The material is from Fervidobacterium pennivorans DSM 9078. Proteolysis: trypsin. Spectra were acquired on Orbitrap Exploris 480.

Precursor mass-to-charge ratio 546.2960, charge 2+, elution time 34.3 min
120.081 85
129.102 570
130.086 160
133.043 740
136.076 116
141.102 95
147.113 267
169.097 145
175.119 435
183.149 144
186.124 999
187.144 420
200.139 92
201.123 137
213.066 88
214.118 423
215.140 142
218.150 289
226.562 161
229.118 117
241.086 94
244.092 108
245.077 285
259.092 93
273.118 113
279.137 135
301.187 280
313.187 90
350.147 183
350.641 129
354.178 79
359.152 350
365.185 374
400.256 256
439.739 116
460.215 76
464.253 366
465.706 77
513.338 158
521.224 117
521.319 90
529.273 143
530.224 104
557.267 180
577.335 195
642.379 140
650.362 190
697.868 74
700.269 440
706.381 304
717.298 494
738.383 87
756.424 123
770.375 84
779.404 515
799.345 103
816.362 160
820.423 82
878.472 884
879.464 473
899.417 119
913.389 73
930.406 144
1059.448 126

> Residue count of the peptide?
Residues: 9.

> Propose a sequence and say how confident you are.
NVVEEFAKR, probability 0.99

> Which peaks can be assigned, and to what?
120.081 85 Imm-F
129.102 570 unknown
130.086 160 unknown
133.043 740 unknown
136.076 116 unknown
141.102 95 unknown
147.113 267 unknown
169.097 145 unknown
175.119 435 y1
183.149 144 unknown
186.124 999 a2
187.144 420 unknown
200.139 92 unknown
201.123 137 unknown
213.066 88 unknown
214.118 423 b2
215.140 142 unknown
218.150 289 unknown
226.562 161 unknown
229.118 117 unknown
241.086 94 unknown
244.092 108 unknown
245.077 285 unknown
259.092 93 unknown
273.118 113 unknown
279.137 135 unknown
301.187 280 unknown
313.187 90 b3
350.147 183 unknown
350.641 129 unknown
354.178 79 unknown
359.152 350 unknown
365.185 374 unknown
400.256 256 unknown
439.739 116 y7++
460.215 76 unknown
464.253 366 unknown
465.706 77 unknown
513.338 158 unknown
521.224 117 unknown
521.319 90 y4
529.273 143 unknown
530.224 104 unknown
557.267 180 unknown
577.335 195 unknown
642.379 140 unknown
650.362 190 y5
697.868 74 unknown
700.269 440 unknown
706.381 304 unknown
717.298 494 unknown
738.383 87 unknown
756.424 123 unknown
770.375 84 unknown
779.404 515 y6
799.345 103 unknown
816.362 160 unknown
820.423 82 unknown
878.472 884 y7
879.464 473 unknown
899.417 119 unknown
913.389 73 unknown
930.406 144 unknown
1059.448 126 unknown
Likely also present: C[+57.0215]PSRTDVNELVM[+15.9949]AK, 3+, precursor 545.93. Ions: y1 147.11, y2 218.15, y3 365.19, y4 464.25, y5 577.34, y6 706.38, b6 717.30, b7 816.36, y7 820.42, b8 930.41, b9 1059.45